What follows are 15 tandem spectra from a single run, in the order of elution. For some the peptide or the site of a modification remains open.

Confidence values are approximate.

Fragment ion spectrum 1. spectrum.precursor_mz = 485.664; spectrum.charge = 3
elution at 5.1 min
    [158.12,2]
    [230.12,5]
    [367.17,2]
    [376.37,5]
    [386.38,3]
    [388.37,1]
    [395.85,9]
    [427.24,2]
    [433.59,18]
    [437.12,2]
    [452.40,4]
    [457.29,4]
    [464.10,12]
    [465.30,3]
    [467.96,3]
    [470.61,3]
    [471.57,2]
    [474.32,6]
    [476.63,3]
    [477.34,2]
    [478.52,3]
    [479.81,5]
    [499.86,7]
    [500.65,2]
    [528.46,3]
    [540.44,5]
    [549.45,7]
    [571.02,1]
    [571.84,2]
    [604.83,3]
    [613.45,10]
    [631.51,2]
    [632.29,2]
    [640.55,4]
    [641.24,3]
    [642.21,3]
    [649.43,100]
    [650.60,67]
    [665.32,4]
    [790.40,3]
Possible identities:
#1 VK[TMT6plex]AHGK[TMT6plex]K[TMT6plex] (85%)
Explained peaks: y1 = 376.37, y3 2+ = 395.85, y4 2+ = 464.10, y5 2+ = 499.86, b2 = 457.29, b3 = 528.46, b4 = 665.32, b6 2+ = 540.44, precursor-H2O 3+ = 479.81

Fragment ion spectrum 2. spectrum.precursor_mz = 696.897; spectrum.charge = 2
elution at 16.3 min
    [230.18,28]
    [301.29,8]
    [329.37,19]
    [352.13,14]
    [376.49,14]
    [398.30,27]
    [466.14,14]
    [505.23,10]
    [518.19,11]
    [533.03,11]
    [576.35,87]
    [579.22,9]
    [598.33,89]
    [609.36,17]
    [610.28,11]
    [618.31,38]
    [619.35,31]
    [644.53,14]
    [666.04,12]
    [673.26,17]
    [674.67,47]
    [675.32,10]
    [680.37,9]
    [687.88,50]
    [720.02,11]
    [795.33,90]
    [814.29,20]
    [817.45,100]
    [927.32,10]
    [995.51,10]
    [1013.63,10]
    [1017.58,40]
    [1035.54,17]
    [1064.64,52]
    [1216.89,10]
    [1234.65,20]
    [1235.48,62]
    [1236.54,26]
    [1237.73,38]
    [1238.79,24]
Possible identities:
#1 [TMT6plex]-VHLTDAEK[TMT6plex] with a sodium ion in place of a proton (+21.982 Da) (unlocalised) (90%)
Explained peaks: y1 = 376.49, y3 = 598.33, y5 = 814.29, y6 = 927.32, y7 = 1064.64, y7 2+ = 533.03, b1 = 329.37, b2 = 466.14, b3 = 579.22, b4 = 680.37, b5 = 795.33, b5 2+ = 398.30, b7 = 1017.58, a1 = 301.29, precursor-H2O 2+ = 687.88

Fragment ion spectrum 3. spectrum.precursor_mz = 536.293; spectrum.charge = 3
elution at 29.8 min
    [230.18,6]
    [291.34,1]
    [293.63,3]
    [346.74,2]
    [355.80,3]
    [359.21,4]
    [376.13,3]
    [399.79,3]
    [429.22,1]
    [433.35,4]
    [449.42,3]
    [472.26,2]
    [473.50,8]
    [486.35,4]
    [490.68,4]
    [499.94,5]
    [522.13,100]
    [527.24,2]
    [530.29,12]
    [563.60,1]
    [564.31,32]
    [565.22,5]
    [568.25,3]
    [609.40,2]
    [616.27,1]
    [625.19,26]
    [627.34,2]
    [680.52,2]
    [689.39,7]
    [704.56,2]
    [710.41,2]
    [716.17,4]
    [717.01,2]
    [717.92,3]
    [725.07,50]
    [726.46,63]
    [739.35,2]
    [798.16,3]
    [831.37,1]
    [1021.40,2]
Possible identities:
#1 [TMT6plex]-EIHTVPDMGK[TMT6plex], carrying a sodium ion in place of a proton (+21.982 Da) at an undetermined site (90%)
Explained peaks: y1 = 376.13, y2 = 433.35, y3 = 564.31, y5 2+ = 399.79, y6 2+ = 449.42, y7 2+ = 499.94, y8 2+ = 568.25, y9 2+ = 625.19, b2 = 472.26, b4 = 710.41, b4 2+ = 355.80, b7 2+ = 522.13, y7-H2O 2+ = 490.68, precursor-H2O 3+ = 530.29, y3 M+1 = 565.22

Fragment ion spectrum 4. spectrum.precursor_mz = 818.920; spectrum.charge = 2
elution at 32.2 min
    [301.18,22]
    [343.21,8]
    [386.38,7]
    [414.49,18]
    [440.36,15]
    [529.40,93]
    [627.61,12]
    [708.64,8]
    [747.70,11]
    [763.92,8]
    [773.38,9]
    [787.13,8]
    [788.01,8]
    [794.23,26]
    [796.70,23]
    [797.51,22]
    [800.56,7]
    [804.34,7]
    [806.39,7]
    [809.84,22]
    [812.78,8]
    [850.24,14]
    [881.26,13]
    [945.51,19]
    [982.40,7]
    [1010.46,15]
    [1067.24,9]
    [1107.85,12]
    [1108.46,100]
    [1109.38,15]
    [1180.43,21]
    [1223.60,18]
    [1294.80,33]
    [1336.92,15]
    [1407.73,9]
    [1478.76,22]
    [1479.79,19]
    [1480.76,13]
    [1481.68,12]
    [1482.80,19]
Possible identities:
#1 [TMT6plex]-AIDYTGC[Carbamidomethyl]GINPAR (99%)
Explained peaks: y3 = 343.21, y6 = 627.61, y9 = 945.51, y10 = 1108.46, y11 = 1223.60, y12 = 1336.92, b1 = 301.18, b2 = 414.49, b3 = 529.40, b7 = 1010.46, b9 = 1180.43, b10 = 1294.80, y4-NH3 = 440.36, a2 = 386.38, a7 = 982.40, precursor-H2O 2+ = 809.84, y10 M+1 = 1109.38

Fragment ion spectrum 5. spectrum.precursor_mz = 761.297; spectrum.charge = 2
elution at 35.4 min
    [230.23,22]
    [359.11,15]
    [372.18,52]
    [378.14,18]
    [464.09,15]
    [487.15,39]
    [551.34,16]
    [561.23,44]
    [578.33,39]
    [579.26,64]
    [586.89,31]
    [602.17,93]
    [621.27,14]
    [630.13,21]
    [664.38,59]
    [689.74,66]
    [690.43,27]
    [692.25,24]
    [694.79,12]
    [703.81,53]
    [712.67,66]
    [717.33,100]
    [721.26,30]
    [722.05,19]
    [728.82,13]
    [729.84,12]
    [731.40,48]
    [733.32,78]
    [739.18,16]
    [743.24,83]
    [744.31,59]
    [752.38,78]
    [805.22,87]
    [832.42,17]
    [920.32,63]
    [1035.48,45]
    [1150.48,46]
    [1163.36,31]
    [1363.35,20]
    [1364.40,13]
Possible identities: no reliable match

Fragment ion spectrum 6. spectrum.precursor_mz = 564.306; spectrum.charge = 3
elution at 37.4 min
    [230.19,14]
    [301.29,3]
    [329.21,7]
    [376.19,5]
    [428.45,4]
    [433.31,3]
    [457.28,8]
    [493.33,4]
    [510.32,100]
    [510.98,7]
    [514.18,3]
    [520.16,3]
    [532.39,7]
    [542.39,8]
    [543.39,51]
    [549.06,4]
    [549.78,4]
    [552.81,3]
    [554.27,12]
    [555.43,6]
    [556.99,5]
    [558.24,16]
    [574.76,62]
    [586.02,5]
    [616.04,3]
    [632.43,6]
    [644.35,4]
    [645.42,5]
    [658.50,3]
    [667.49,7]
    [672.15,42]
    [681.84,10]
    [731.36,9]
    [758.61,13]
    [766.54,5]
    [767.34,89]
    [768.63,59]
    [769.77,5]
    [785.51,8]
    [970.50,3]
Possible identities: unidentified

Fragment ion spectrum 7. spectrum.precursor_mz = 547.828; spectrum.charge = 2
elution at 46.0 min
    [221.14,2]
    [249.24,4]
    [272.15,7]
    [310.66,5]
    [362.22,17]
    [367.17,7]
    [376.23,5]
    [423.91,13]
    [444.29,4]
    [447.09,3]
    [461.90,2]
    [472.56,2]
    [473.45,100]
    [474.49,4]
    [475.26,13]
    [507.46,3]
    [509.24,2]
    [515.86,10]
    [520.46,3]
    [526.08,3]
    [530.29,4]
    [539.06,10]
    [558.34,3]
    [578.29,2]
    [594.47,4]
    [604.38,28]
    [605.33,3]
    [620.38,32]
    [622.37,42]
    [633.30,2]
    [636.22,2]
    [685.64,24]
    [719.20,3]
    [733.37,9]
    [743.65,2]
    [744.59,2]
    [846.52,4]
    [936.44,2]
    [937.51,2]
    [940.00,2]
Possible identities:
#1 TFLLM[Oxidation]PK[TMT6plex] (99%)
Explained peaks: y1 = 376.23, y2 = 473.45, y3 = 620.38, y4 = 733.37, y5 = 846.52, y5 2+ = 423.91, b2 = 249.24, b3 = 362.22, b4 = 475.26, b5 = 622.37, b5-H2O = 604.38, a2 = 221.14, precursor-H2O 2+ = 539.06, y2 M+1 = 474.49, b5-H2O M+1 = 605.33

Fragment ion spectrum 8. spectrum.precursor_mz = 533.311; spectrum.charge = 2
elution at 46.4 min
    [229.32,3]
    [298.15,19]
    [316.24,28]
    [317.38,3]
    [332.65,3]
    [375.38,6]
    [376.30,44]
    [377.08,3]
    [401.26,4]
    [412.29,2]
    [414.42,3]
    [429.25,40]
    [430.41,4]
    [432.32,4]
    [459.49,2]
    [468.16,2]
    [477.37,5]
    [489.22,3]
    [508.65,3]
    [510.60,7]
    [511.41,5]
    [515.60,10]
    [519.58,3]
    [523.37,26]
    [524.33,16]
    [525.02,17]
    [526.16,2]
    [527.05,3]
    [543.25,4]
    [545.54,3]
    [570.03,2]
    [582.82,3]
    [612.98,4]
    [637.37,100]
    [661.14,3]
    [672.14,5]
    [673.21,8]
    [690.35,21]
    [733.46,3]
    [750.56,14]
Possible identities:
#1 DSLINFK[TMT6plex] (99%)
Explained peaks: y1 = 376.30, y2 = 523.37, y3 = 637.37, y4 = 750.56, y5 2+ = 432.32, b3 = 316.24, b4 = 429.25, b5 = 543.25, b6 = 690.35, y4-NH3 = 733.46, b3-H2O = 298.15, a4 = 401.26, b4 M+1 = 430.41

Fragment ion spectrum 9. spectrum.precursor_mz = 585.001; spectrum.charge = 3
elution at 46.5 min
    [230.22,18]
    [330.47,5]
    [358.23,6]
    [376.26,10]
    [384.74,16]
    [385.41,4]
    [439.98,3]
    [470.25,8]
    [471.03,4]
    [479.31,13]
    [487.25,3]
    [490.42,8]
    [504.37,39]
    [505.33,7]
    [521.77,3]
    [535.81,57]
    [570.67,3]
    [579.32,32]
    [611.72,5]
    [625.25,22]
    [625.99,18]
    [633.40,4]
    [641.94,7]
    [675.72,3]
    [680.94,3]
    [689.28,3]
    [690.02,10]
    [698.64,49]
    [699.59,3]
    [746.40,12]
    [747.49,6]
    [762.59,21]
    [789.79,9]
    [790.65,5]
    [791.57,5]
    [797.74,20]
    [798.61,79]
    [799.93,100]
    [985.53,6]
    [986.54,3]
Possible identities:
#1 [TMT6plex]-QLQSVAELEQK[TMT6plex], carrying a sodium ion in place of a proton (+21.982 Da) at an undetermined site (90%)
Explained peaks: y1 = 376.26, y2 = 504.37, y3 = 633.40, y4 = 746.40, y9 2+ = 641.94, y10 2+ = 698.64, b9 2+ = 625.25, y2-NH3 = 487.25, precursor-H2O 3+ = 579.32, y2 M+1 = 505.33, y4 M+1 = 747.49

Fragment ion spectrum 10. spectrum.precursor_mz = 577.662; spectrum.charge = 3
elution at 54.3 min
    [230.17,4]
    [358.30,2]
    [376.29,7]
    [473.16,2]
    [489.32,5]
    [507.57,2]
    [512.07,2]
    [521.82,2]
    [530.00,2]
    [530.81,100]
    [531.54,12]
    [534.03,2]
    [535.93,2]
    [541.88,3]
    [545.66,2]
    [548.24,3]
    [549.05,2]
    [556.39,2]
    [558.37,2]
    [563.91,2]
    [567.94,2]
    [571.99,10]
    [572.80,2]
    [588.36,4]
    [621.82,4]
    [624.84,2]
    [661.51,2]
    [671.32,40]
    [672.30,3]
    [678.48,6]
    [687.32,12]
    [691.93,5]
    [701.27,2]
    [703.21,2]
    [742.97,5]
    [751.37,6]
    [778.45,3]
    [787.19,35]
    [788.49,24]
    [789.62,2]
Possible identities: none found

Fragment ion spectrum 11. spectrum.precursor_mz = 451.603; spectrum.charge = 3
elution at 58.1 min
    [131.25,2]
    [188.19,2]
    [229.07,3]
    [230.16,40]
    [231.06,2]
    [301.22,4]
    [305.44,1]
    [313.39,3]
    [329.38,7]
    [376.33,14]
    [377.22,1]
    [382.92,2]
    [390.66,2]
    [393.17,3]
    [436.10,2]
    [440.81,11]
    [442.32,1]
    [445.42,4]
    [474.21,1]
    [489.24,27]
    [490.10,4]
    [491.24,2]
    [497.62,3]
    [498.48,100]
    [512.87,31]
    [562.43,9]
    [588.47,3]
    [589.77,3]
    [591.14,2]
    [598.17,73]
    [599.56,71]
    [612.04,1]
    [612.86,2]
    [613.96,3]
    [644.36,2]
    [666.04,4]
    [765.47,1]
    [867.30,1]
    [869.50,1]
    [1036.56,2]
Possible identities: none found

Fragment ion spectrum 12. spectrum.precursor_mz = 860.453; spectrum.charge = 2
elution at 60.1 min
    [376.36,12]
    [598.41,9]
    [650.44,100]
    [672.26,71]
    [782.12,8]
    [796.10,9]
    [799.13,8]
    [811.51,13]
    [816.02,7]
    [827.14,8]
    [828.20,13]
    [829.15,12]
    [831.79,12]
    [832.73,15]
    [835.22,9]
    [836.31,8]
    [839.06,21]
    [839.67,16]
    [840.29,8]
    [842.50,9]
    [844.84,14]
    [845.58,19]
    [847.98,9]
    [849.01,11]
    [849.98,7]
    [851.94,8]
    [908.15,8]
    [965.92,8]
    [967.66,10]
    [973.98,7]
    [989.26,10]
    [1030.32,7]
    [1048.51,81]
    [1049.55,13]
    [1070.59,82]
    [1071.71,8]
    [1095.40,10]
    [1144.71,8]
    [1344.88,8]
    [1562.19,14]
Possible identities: unidentified

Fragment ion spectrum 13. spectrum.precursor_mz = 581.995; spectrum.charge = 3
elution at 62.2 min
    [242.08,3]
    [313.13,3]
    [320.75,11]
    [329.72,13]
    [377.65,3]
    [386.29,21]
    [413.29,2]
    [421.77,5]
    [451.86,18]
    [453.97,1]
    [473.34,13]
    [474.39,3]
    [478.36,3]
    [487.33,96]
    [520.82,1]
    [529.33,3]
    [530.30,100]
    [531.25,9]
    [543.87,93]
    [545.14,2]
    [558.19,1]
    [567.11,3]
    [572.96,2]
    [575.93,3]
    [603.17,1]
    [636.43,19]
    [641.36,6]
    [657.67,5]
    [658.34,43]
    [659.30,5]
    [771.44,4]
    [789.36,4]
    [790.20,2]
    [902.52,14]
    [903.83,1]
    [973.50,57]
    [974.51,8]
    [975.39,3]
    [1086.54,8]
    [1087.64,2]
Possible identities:
#1 [TMT6plex]-LMEADIAIQGD[Dehydrated]K[TMT6plex] (90%)
Explained peaks: y2 = 473.34, y3 = 530.30, y4 = 658.34, y4 2+ = 329.72, y5 = 771.44, y5 2+ = 386.29, y6 2+ = 421.77, b5 = 789.36, b6 = 902.52, b6 2+ = 451.86, b7 = 973.50, b7 2+ = 487.33, b8 = 1086.54, b8 2+ = 543.87, b10 2+ = 636.43, y4-NH3 = 641.36, precursor-H2O 3+ = 575.93, y3 M+1 = 531.25, y4 M+1 = 659.30, b5 M+1 = 790.20, b7 M+1 = 974.51, b8 M+1 = 1087.64

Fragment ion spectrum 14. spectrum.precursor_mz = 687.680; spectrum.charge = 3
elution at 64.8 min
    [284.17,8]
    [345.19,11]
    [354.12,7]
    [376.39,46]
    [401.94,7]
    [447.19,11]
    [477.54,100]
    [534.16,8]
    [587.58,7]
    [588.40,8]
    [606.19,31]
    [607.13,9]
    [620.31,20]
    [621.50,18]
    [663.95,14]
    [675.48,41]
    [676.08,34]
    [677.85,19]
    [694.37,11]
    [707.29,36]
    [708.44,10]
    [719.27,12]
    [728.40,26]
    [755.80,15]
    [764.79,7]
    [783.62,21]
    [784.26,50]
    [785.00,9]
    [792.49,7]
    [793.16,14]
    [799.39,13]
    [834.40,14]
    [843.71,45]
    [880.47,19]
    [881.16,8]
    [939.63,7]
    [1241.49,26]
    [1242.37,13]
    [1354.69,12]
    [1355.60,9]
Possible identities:
#1 IAVYSC[Carbamidomethyl]PFDGMITETK[TMT6plex] (99%)
Explained peaks: y1 = 376.39, y2 = 477.54, y3 = 606.19, y4 = 707.29, y4 2+ = 354.12, y11 2+ = 764.79, b3 = 284.17, b4 = 447.19, b5 = 534.16, b6 = 694.37, b11 = 1241.49, b12 = 1354.69, b12 2+ = 677.85, b13 2+ = 728.40, b14 2+ = 793.16, b15 2+ = 843.71, y3-H2O = 588.40, y5-H2O 2+ = 401.94, y10-H2O 2+ = 675.48, y13-H2O 2+ = 880.47, b14-H2O 2+ = 784.26, b15-H2O 2+ = 834.40, y11-H2O 2+ or y11-NH3 2+ = 755.80, y3 M+1 = 607.13, y4 M+1 = 708.44, b11 M+1 = 1242.37, b12 M+1 = 1355.60

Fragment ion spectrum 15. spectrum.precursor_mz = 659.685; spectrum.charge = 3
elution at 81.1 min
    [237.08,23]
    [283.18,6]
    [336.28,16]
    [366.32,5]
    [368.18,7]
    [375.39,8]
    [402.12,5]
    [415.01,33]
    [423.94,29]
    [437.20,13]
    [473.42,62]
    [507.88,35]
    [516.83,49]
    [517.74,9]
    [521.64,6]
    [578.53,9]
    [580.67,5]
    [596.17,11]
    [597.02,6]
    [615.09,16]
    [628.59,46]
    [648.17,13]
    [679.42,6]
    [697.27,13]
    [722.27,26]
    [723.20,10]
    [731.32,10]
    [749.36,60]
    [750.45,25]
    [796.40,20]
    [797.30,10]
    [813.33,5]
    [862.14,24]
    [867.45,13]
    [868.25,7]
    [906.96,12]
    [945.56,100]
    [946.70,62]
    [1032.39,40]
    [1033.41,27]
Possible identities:
#1 [TMT6plex]-ASFITPVPGGVGPMTVAM[Oxidation] (85%)
#2 [TMT6plex]-ASFITPVPGGVGPM[Oxidation]TVAM (5%)
Too few site-determining ions to place the modification firmly.
Explained peaks (first sequence): y2 = 237.08, y3 = 336.28, y4 = 437.20, y7 = 722.27, y11 = 1032.39, b5 = 749.36, b5 2+ = 375.39, b6 2+ = 423.94, b7 = 945.56, b7 2+ = 473.42, b11 2+ = 628.59, b17 2+ = 906.96, b5-H2O = 731.32, b16-H2O 2+ = 862.14, y7 M+1 = 723.20, b5 M+1 = 750.45, b7 M+1 = 946.70, y11 M+1 = 1033.41

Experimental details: The study covers Homo sapiens and Mus musculus. Sample conditions: material: sorted blood reticulocytes; method: TMT multiplexed, SPS-MS3 with FAIMS; fraction: BPRP fraction 03. Peptides were generated by digestion with trypsin. Fragmentation was done with CID. The fragment scans are low resolution (about ±0.5 m/z).